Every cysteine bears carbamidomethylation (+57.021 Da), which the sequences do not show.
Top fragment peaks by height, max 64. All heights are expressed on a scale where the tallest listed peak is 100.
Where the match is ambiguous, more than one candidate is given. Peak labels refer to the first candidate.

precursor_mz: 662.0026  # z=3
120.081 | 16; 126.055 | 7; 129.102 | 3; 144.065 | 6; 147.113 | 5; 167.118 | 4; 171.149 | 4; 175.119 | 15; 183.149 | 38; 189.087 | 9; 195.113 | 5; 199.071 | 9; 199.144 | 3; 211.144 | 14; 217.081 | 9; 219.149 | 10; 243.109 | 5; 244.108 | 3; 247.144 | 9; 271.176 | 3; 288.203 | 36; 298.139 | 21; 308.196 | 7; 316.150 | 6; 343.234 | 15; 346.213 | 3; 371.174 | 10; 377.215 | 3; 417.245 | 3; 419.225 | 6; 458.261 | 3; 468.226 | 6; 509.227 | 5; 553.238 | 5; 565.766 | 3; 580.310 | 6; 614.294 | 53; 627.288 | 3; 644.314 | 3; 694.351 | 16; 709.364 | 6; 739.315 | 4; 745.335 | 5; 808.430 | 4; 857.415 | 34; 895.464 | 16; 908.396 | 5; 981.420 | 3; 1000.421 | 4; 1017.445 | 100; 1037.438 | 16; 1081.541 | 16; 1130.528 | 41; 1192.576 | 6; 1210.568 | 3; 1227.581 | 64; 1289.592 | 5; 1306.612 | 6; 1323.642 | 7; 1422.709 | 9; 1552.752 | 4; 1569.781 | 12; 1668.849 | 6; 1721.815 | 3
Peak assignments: 147.113 = y1 | 343.234 = y3 | 458.261 = y4 | 709.364 = y6 | 808.430 = y7 | 895.464 = y8 | 1081.541 = y9 | 1323.642 = y11 | 1422.709 = y12 | 1569.781 = y13 | 1668.849 = y14 | 217.081 = b2 | 316.150 = b3 | 129.102 = y1-H2O | 1192.576 = y10-NH3 | 1306.612 = y11-NH3 | 1552.752 = y13-NH3 | 199.071 = b2-H2O | 298.139 = b3-H2O | 189.087 = a2 | 346.213 = internal VVF | 120.081 = imm F
Suggested sequence: DTVVFVNQWSVNHDPVK
Estimated probability: 0.99
PTMs: none; Molecular formula: C90H134N24O27; Matched intensity: 25%; Bonds covered: 12 of 16

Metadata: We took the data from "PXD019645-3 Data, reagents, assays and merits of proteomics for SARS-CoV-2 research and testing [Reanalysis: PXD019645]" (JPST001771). Recorded for this sample: material: cells. The proteins had been digested by trypsin. Measurements were performed with Orbitrap Fusion Lumos as the instrument.